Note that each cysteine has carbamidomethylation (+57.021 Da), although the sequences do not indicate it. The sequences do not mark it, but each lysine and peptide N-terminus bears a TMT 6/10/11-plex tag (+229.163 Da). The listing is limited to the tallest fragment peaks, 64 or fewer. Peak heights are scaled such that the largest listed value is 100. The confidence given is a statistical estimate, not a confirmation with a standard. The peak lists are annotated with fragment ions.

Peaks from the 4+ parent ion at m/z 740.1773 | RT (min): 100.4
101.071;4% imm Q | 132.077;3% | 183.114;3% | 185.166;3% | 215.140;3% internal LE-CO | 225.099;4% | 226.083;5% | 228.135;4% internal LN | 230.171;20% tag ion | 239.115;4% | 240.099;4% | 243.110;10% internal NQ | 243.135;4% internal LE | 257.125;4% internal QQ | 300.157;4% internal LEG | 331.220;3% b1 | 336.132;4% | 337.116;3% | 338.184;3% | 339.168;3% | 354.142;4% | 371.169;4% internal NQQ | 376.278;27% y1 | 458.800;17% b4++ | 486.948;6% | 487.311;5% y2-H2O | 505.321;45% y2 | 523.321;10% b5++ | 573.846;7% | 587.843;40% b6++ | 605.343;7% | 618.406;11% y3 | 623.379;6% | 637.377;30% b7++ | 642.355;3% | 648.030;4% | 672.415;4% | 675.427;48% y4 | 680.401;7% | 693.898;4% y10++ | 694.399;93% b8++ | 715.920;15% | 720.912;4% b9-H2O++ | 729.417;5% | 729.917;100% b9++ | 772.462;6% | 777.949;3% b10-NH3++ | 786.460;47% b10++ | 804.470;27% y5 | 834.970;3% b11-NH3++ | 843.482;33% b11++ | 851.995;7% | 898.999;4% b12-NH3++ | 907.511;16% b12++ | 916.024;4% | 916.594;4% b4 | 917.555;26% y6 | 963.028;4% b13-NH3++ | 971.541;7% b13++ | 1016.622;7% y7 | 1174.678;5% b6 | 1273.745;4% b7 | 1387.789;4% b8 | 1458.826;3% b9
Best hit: TLKDEEVNALNQQVLEGIEK
Est. probability: 99%
Other candidates: none found
Modified residues: only the fixed ones | Elemental formula: C121[13C]12H224N29[15N]3O42 | Theoretical neutral mass: 2956.6690 Da | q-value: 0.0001 | From protein: Phenylalanine--tRNA ligase beta subunit (pheT, B8G0L9) | Position in protein: 774-793

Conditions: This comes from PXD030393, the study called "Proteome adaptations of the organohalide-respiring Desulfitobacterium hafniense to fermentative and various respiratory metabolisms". The sample was prepared from Desulfitobacterium hafniense DCB-2. Sample conditions: strain: DCB-2; material: cells; extract: OFF-Gel peptide fraction; fraction: 01. Digestion enzyme: trypsin. Fragmentation: HCD; instrument: Orbitrap Fusion Lumos.